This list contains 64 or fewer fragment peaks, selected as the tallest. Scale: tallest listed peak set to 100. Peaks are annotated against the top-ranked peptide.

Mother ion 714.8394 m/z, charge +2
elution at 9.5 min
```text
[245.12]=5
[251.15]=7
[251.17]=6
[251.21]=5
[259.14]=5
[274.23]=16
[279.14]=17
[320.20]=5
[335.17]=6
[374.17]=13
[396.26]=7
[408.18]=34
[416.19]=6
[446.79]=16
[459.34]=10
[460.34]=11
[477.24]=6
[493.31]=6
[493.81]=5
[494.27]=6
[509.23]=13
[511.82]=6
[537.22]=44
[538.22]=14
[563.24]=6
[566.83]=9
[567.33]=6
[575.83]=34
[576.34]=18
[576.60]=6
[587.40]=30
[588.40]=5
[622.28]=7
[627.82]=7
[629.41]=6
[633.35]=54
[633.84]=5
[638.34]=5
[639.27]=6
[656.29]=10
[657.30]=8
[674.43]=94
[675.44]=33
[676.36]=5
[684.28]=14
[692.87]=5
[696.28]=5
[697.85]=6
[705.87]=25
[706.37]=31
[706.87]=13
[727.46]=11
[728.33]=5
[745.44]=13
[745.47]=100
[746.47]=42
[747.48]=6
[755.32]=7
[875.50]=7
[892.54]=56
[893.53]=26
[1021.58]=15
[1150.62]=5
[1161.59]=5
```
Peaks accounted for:
274.23	y(2) +VR
459.34	y(3) +K(cam)
587.40	y(4) +Q
674.43	y(5) +S
745.47	y(6) +A
892.54	y(7) +F
446.79	y(7) 2+
1021.58	y(8) +E
1150.62	y(9) +E
575.83	y(9) 2+
633.35	y(10) 2+ +D
279.14	b(2) +YD
408.18	b(3) +E
537.22	b(4) +E
684.28	b(5) +F
755.32	b(6) +A
727.46	y(6)-H2O
875.50	y(7)-NH3
566.83	y(9)-H2O 2+
251.15	a(2)
509.23	a(4)
656.29	a(5)
705.87	parent-H2O 2+
538.22	b(4) M+1
588.40	y(4) M+1
675.44	y(5) M+1
728.33	y(6)-H2O M+1
746.47	y(6) M+1
893.53	y(7) M+1
Possible sequences:
  YDEEFASQK(cam)VR - fairly confident
Mods: carbamidomethylation on K9; Monoisotopic mass: 1427.6681 Da; Mass error: -2.7 ppm; Share of listed intensity explained: 74%; Bond coverage: 9 of 10; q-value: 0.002; Order not fixed by the main ion series: V10-R11

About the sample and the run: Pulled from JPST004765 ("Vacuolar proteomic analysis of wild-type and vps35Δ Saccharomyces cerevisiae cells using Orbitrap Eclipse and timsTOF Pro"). organism=Saccharomyces cerevisiae. Sample conditions: strain: BY4741; material: isolated vacuoles; genotype: vps35 deletion; time: stationary phase. Digestion was done with trypsin. Fragment m/z values are accurate only to about 0.5.